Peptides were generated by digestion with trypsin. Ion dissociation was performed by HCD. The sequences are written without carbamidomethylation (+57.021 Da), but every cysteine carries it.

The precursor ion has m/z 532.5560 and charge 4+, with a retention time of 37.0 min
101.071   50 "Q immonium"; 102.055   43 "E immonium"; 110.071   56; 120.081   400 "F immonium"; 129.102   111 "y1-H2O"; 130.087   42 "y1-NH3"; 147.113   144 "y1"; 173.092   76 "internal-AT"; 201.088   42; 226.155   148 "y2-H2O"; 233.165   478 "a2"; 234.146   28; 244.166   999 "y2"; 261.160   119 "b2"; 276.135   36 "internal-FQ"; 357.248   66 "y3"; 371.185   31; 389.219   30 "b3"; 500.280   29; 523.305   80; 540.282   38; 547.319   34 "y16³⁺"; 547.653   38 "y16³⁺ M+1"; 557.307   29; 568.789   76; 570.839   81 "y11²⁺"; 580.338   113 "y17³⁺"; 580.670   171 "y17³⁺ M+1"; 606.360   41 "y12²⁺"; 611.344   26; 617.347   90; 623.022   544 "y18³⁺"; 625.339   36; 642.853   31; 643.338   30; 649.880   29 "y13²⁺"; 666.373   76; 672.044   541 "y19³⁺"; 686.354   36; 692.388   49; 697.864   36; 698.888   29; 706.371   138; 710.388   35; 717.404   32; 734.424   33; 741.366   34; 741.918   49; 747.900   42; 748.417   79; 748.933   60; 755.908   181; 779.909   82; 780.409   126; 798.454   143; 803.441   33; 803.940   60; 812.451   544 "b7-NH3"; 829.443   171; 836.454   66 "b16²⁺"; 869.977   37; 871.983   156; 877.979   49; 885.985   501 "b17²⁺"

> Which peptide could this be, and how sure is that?
LFQVRANSAGATRAVEVLPK
Reliability: 0.99

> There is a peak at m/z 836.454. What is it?
At m/z 836.454 the ion is b16²⁺, which denotes the first 16 residues (LFQVRANSAGATRAVE), charge 2+.

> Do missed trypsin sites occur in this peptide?
n = 2; after R5 and R13.